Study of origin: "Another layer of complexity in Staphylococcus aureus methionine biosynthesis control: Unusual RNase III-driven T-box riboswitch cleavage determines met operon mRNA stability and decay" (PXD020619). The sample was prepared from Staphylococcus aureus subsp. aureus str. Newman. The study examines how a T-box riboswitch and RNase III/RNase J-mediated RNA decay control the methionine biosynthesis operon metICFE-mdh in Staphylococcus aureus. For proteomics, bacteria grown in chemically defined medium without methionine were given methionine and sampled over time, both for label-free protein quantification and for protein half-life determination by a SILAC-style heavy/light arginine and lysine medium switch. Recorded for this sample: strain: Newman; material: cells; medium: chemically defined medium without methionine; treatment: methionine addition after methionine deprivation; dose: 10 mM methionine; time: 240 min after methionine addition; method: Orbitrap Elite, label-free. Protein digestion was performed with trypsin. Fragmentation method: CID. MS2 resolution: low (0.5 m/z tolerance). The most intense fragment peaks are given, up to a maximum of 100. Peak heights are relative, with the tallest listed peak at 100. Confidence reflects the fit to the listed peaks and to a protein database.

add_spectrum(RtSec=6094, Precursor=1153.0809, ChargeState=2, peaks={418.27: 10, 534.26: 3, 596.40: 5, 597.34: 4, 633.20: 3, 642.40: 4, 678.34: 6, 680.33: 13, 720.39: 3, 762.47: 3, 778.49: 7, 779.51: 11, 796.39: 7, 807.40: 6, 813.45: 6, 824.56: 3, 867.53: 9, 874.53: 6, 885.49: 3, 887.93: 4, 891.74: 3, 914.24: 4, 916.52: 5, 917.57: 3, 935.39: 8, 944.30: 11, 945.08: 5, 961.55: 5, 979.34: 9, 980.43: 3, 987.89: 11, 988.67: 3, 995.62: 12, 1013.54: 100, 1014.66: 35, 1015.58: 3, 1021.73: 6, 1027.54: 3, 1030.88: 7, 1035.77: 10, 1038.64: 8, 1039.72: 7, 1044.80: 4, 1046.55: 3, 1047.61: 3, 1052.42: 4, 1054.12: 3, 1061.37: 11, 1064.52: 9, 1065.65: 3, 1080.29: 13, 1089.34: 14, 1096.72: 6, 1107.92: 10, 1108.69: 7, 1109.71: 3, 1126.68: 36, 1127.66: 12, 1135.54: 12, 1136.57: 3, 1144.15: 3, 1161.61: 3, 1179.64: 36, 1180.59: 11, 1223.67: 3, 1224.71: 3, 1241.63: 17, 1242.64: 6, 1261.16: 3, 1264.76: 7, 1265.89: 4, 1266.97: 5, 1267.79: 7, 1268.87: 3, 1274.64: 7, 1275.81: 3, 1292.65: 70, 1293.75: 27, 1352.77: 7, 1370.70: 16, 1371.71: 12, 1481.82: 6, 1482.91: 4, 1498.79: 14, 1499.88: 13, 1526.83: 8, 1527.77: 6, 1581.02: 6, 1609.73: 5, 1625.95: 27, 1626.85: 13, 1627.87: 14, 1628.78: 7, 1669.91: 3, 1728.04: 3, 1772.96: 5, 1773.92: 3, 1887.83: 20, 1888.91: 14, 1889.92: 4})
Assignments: y4 = 418.27, y6 +FD = 680.33, y7 +V = 779.51, y8 +H = 916.52, y9 +P = 1013.54, y10 +I = 1126.68, y11 +D = 1241.63, y12 +E = 1370.70, y13 +K = 1498.79, y14 +E = 1627.87, y18^2 = 1061.37, y19^2 +A = 1096.72, b6 = 678.34, b7 +E = 807.40, b8 +K = 935.39, b9 +E = 1064.52, b10 +D = 1179.64, b11 +I = 1292.65, b13 +PH = 1526.83, b14 +V = 1625.95, b15 +F = 1772.96, b16 +D = 1887.83, b19^2 +SIA = 1080.29, y7-NH3 = 762.47, y9-H2O = 995.62, y11-H2O = 1223.67, y11-NH3 = 1224.71, y12-H2O = 1352.77, y13-NH3 = 1481.82, b9-H2O = 1046.55, b10-H2O = 1161.61, b11-H2O = 1274.64, y16^2 or b16^2 = 944.30, b17^2 or y17^2 = 987.89, precursor-H2O^2 = 1144.15, y9 iso1 = 1014.66, b9 iso1 = 1065.65, y10 iso1 = 1127.66, b10 iso1 = 1180.59, y11 iso1 = 1242.64, b11-H2O iso1 = 1275.81, b11 iso1 = 1293.75, y13-NH3 iso1 = 1482.91, y13 iso1 = 1499.88, b13 iso1 = 1527.77, b14 iso1 = 1626.85, y14 iso1 = 1628.78, b15 iso1 = 1773.92, b16 iso1 = 1888.91
Peptide call: IAFSC[Carbamidomethyl]VEKEDIPHVFDSIAK [confident]
Molecular formula: C104H161N25O32S
Theoretical neutral mass: 2304.1460 Da
Mass error: +0.5 ppm
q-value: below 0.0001
Protein's organism: Staphylococcus aureus